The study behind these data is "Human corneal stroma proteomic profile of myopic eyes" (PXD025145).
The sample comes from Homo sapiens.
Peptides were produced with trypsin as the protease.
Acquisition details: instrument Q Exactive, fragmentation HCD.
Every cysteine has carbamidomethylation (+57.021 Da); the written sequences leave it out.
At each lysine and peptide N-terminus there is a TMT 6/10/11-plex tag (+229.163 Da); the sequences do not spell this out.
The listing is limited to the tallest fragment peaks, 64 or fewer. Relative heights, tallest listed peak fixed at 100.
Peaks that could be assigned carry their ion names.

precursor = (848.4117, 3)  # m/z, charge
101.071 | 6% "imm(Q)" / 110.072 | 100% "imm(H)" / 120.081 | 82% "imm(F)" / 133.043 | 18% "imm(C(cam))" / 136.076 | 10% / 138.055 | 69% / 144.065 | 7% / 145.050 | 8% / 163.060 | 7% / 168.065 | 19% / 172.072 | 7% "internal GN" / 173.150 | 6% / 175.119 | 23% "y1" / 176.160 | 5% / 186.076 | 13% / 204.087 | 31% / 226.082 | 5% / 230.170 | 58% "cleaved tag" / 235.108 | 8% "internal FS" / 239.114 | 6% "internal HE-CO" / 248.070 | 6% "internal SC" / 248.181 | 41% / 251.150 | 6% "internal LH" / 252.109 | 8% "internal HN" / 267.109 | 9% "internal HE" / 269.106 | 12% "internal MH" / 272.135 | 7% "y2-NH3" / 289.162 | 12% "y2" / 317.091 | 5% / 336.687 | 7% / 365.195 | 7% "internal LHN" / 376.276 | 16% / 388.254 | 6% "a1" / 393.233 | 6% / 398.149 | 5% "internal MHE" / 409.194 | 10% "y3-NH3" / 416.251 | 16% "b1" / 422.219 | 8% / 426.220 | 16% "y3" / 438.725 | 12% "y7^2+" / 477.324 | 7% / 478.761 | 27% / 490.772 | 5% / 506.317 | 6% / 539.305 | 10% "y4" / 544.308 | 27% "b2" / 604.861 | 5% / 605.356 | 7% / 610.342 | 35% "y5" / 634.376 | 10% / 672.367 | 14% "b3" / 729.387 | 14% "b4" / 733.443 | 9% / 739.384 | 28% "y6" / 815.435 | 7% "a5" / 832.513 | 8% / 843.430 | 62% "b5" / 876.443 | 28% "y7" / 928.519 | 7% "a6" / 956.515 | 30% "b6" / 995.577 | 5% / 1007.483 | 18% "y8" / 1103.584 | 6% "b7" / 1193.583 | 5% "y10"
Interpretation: WQQGNIFSCSVMHEALHNR
Assignment confidence: secure, 99%
Calculated mass: 2542.2161 Da; Matched intensity: 68%; From protein: Immunoglobulin heavy constant gamma 3 (IGHG3, P01860); Residues: 347-365; Neutral mass: 2542.213 Da; Residues whose order the peaks leave open: S8-C9, S10-V11